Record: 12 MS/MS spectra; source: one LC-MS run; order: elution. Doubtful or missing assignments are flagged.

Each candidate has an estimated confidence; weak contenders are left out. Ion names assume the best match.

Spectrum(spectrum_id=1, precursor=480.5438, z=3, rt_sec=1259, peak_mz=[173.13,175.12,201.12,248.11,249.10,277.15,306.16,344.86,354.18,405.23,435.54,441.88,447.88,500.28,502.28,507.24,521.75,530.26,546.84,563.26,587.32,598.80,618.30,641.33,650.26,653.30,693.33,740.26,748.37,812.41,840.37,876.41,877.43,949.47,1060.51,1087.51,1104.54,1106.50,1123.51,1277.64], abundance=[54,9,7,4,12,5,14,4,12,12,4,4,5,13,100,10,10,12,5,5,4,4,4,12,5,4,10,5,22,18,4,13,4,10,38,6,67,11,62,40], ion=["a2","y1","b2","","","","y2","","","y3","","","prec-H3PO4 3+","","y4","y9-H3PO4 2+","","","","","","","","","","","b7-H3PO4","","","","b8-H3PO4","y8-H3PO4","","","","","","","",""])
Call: SIQHSAS[Phospho]M[Oxidation]PVMR
Estimated probability: 0.55
Competing matches: SIQHS[Phospho]ASM[Oxidation]PVMR (prob. 0.40)
Observed mass: 1438.610 Da

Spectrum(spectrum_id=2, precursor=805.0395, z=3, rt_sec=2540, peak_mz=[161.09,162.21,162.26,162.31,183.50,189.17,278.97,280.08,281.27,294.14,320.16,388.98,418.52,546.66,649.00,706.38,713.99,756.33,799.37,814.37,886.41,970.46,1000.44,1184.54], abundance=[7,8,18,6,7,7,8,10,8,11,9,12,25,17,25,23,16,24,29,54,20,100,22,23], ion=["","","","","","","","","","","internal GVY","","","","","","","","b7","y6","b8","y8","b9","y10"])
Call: RPESNSQSNTQDVGVYQDFNK
Estimated probability: 0.90
Competing matches: none found
Calculated mass: 2412.0942 Da
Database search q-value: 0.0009
Observed mass: 2412.097 Da

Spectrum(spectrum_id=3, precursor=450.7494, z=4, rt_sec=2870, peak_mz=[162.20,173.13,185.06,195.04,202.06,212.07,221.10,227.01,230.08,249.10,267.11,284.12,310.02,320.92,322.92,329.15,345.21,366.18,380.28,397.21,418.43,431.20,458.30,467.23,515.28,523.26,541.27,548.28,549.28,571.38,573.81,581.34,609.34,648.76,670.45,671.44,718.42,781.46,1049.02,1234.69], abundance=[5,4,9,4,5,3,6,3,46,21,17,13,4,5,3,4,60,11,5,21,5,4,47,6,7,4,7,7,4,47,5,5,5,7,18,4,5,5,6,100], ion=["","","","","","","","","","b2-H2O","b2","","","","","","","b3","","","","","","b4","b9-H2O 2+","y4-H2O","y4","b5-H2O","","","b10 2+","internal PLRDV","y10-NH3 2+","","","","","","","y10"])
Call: EHVTVPLRDVLEQHK
Estimated probability: 0.90
Competing matches: none found
Calculated mass: 1798.9690 Da
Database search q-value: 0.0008
Observed mass: 1798.968 Da
Likely co-fragmented peptide: DNVLLPTK/2 at m/z 450.26, with 230.08 [b2] | 329.15 [b3] | 345.21 [y3] | 458.30 [y4] | 571.38 [y5] | 670.45 [y6]

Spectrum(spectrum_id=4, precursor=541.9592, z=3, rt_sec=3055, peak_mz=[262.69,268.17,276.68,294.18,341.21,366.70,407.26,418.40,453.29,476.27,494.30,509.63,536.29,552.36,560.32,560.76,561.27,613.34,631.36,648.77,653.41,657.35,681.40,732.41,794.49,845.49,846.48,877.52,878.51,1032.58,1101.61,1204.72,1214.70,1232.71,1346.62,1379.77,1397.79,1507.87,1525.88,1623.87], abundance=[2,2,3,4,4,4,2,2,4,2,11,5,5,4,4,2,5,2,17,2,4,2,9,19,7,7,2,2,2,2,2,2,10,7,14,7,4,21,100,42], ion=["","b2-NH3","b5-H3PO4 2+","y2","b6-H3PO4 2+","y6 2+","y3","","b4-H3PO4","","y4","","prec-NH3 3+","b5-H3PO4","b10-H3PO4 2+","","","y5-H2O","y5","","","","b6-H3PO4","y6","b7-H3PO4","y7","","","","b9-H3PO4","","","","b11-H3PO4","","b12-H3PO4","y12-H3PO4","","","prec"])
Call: KRVS[Phospho]VELTHSLFK
Estimated probability: 0.99
Competing matches: none found
Calculated mass: 1622.8545 Da
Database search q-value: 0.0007
Observed mass: 1622.856 Da

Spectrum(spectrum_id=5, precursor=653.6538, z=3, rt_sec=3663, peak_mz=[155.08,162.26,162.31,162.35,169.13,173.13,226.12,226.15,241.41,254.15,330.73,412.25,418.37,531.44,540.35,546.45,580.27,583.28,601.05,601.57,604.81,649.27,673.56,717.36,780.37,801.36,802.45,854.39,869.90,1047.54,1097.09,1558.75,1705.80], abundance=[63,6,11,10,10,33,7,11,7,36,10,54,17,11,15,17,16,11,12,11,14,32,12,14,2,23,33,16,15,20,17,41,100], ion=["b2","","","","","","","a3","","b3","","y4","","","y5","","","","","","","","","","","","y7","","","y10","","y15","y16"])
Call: GPVFSSYSSSSAFDKPPAK
Estimated probability: 0.90
Competing matches: none found
Calculated mass: 1957.9422 Da
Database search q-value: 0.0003
Observed mass: 1957.940 Da

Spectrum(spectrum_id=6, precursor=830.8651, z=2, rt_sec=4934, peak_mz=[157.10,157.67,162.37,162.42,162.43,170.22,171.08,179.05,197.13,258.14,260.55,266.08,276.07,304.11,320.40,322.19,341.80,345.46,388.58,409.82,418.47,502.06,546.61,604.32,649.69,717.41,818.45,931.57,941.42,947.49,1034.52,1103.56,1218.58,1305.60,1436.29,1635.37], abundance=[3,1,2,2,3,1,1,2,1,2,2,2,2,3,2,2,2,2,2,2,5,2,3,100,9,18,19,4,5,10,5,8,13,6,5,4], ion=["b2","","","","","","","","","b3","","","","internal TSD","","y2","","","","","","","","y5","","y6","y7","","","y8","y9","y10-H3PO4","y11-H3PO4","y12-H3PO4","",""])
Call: GVTSDS[Phospho]SETLPANFR
Estimated probability: 0.95
Competing matches: none found
Calculated mass: 1659.7141 Da
Observed mass: 1659.716 Da

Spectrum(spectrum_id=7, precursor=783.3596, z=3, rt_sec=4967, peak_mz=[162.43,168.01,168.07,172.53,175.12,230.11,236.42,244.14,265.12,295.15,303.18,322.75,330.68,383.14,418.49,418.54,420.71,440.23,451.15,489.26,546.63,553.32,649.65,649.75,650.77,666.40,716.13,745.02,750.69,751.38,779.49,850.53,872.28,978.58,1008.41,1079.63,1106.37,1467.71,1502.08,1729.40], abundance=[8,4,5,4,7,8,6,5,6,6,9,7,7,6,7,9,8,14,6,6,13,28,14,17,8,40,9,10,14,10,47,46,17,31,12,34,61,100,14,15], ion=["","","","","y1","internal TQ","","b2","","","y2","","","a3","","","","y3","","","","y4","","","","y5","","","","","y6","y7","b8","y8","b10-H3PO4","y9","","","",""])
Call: RSS[Phospho]SGSDDYAYTQALLLHQR
Estimated probability: 0.30
Competing matches: RSSSGS[Phospho]DDYAYTQALLLHQR (prob. 0.30); RSSS[Phospho]GSDDYAYTQALLLHQR (prob. 0.30); RS[Phospho]SSGSDDYAYTQALLLHQR (prob. 0.05)
Observed mass: 2347.057 Da

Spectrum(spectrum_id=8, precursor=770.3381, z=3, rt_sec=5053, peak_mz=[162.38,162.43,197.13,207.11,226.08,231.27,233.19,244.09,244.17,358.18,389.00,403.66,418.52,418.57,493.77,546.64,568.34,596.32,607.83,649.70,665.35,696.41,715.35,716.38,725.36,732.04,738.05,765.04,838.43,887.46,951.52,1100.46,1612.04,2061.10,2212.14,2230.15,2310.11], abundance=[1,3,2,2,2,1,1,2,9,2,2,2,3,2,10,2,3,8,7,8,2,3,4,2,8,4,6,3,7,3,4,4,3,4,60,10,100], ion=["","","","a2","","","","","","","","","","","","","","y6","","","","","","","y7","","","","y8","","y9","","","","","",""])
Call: FSAC[Carbamidomethyl]TADNNDMMLLESPAGHK
Estimated probability: 0.60
Competing matches: none found
Observed mass: 2307.992 Da

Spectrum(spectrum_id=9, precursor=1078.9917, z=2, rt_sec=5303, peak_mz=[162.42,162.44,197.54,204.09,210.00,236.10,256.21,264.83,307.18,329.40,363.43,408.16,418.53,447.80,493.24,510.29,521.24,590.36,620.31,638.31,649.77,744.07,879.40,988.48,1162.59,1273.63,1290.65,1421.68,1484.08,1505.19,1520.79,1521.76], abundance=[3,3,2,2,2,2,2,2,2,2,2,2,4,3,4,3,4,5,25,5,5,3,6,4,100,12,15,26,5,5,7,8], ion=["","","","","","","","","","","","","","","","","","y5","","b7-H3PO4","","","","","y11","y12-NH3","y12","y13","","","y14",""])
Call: DGSS[Phospho]PIVMQPSSATETTQLK
Estimated probability: 0.75
Competing matches: DGS[Phospho]SPIVMQPSSATETTQLK (prob. 0.15)
Observed mass: 2155.969 Da

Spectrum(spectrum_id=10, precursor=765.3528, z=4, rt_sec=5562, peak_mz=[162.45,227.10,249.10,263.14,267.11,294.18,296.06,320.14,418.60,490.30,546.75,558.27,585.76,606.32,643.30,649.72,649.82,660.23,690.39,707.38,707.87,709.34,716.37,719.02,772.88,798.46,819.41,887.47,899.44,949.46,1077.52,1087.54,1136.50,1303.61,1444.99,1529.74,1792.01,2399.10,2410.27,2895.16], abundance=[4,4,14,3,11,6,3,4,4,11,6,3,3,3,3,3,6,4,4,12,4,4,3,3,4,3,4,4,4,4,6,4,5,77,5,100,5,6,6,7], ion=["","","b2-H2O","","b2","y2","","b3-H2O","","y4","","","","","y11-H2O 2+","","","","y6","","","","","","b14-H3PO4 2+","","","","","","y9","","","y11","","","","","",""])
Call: EHALS[Phospho]HISDESLDKIPEEEEEAPVFK
Estimated probability: 0.30
Competing matches: EHALSHIS[Phospho]DESLDKIPEEEEEAPVFK (prob. 0.30); EHALSHISDES[Phospho]LDKIPEEEEEAPVFK (prob. 0.25)
Observed mass: 3057.382 Da

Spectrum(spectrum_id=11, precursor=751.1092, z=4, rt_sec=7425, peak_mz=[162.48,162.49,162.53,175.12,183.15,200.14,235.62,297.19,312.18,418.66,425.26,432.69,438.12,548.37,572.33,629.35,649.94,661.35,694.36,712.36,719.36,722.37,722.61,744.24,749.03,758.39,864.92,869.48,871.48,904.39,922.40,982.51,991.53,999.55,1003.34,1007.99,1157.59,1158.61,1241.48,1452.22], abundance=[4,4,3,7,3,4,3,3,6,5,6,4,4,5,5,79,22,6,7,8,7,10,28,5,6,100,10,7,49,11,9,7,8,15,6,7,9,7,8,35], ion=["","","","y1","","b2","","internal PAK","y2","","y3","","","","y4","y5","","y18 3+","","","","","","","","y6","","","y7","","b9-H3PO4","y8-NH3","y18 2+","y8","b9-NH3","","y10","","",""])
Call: AKGS[Phospho]QSS[Phospho]TLPAKGQETLSAQLEGFLHR
Estimated probability: 0.15
Competing matches: AKGS[Phospho]QSST[Phospho]LPAKGQETLSAQLEGFLHR (prob. 0.15); AKGSQS[Phospho]S[Phospho]TLPAKGQETLSAQLEGFLHR (prob. 0.15); AKGSQSS[Phospho]T[Phospho]LPAKGQETLSAQLEGFLHR (prob. 0.15)
Observed mass: 3000.408 Da

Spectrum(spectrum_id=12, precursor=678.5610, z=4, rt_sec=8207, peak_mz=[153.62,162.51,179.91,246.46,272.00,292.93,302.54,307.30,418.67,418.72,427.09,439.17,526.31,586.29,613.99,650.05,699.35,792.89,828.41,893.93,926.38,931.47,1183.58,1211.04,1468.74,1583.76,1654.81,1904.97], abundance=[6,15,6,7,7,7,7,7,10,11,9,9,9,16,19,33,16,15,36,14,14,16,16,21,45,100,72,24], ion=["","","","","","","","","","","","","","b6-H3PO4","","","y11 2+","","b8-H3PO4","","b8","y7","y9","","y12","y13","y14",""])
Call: S[Phospho]KSDSVLEMADATLDHHDMLFLR
Estimated probability: 0.40
Competing matches: SKS[Phospho]DSVLEMADATLDHHDMLFLR (prob. 0.25); SKSDS[Phospho]VLEMADATLDHHDMLFLR (prob. 0.25)
Observed mass: 2710.215 Da

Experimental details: Source species: Carassius carassius. Conditions of this sample: material: brain; extract: phosphopeptides (TiO2 enrichment). Enzyme: trypsin. Instrument used: Q Exactive.